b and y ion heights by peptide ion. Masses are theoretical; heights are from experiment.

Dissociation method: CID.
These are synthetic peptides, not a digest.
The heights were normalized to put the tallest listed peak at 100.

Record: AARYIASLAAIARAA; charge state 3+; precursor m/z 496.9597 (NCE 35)
161.0921 5 y2
251.1608 3 y5^2
286.6794 6 y6^2
317.1932 22 y3
322.1979 8 y7^2
323.6872 3 b6^2
367.2032 3 b7^2
378.7400 3 y8^2
388.2303 62 y4
422.2560 2 y9^2
423.7452 27 b8^2
457.7745 6 y10^2
459.2638 100 b9^2
462.2459 3 b4
501.3144 11 y5
551.3244 45 b11^2
572.3515 47 y6
586.8430 48 b12^2
643.3886 16 y7
646.3671 2 b6
664.8935 70 b13^2
700.4120 92 b14^2
709.4174 5 y14^2
733.3992 3 b7
846.4832 8 b8
917.5203 6 b9
988.5574 9 b10

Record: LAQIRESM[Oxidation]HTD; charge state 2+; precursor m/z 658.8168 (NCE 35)
235.0925 3 y2
313.1870 3 b3
372.1514 9 y3
446.1849 2 y7^2
502.7269 2 y8^2
519.1868 5 y4
541.7742 41 b9^2
566.7562 10 y9^2
582.3722 5 b5
592.2980 100 b10^2
602.2748 12 y10^2
606.2188 7 y5
711.4148 5 b6
735.2614 2 y6
798.4468 5 b7
891.3625 9 y7
945.4822 33 b8
1004.4466 5 y8
1082.5411 9 b9

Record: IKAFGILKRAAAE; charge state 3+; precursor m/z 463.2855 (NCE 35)
242.1863 3 b2
517.3133 1 b5
538.3166 6 y10^2
573.8351 100 y11^2
585.3795 1 b11^2
620.8981 2 b12^2
630.3973 1 b6
637.8826 16 y12^2
645.3679 1 y6
758.4519 1 y7

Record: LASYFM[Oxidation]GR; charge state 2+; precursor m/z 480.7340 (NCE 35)
185.1284 22 b2
232.1404 3 y2
272.1605 8 b3
379.1758 5 y3
388.6734 30 y6^2
424.1920 3 y7^2
435.2238 4 b4
526.2442 32 y4
582.2922 2 b5
689.3076 16 y5
729.3276 3 b6
776.3396 100 y6
847.3767 6 y7

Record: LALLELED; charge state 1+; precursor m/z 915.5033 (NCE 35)
298.2125 2 b3
411.2966 5 b4
505.2140 4 y4
540.3392 32 b5
618.2981 9 y5
653.4232 45 b6
731.3821 11 y6
782.4658 100 b7
802.4193 4 y7

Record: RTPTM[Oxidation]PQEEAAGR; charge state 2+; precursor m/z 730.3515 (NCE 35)
374.2146 67 y4
503.2572 67 y5
700.3447 100 b6
1086.4884 33 b9

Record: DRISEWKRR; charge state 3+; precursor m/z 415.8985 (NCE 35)
175.1190 20 y1
230.1611 2 y3^2
272.1353 4 b2
301.1506 2 b5^2
323.2008 91 y4^2
331.2201 4 y2
385.2194 9 b3
387.7221 27 y5^2
394.1903 47 b6^2
431.2381 9 y6^2
458.2378 7 b7^2
459.3150 4 y3
472.2514 100 b4
487.7802 24 y7^2
536.2883 29 b8^2
565.8307 13 y8^2
601.2940 40 b5
787.3734 2 b6